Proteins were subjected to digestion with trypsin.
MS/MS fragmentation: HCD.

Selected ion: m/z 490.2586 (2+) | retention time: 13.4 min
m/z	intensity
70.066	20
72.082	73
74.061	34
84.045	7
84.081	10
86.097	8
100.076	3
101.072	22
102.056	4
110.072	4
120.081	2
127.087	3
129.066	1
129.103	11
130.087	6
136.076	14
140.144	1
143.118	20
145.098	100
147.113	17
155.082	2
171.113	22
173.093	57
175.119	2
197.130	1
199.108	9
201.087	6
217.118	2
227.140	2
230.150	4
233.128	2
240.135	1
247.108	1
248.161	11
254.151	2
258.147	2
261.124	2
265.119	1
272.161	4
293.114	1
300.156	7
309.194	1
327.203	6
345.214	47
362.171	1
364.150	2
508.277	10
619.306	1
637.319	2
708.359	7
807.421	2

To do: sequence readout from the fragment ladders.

From precursor m/z 490.2586 and charge 2+, the neutral mass comes to 978.503 Da.

Stepping through the y ions from the C-terminus, beginning from water plus a proton (19.018):
y1 147.113: +128.095 = K
y2 248.161: +101.048 = T
y3 345.214: +97.053 = P
y4 508.277: +163.063 = Y
y5 637.319: +129.042 = E
y6 708.359: +71.040 = A
y7 807.421: +99.062 = V
What remains between the final y ion and the whole peptide (MH+)? 172.09 = a gap that fits A + T (order open)

b ions in order from the N-terminus, measured from a proton (1.007):
b2 173.093: +172.086 = a gap that fits A + T (order open)
b3 272.161: +99.068 = V

What the steps support is [172.086 Da]VAEYPTK; they leave the rest open.

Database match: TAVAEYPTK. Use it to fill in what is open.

172.086 Da is TA, whose residues add up to 172.085.
The peptide's calculated mass is 978.502 Da.

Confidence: almost certain, 99%
Fragment annotation: y1 = 147.113, y2 = 248.161, y3 = 345.214, y4 = 508.277, y5 = 637.319, y6 = 708.359, y7 = 807.421, b2 = 173.093, b3 = 272.161, y1-H2O = 129.103, y1-NH3 = 130.087, y2-H2O = 230.150, y3-H2O = 327.203, y5-H2O = 619.306, b2-H2O = 155.082, b3-H2O = 254.151, a1 = 74.061, a2 = 145.098, internal-AV-CO = 143.118, internal-AV = 171.113, internal-PT = 199.108, internal-AE = 201.087, internal-YP-CO = 233.128, internal-YP = 261.124, internal-EY-CO = 265.119, internal-EY = 293.114, internal-VAE = 300.156, internal-YPT = 362.171, internal-AEY = 364.150, Imm-P = 70.066, Imm-V = 72.082, Imm-E-H2O = 84.045, Imm-K-NH3 = 84.081, Imm-E = 102.056, Imm-Y = 136.076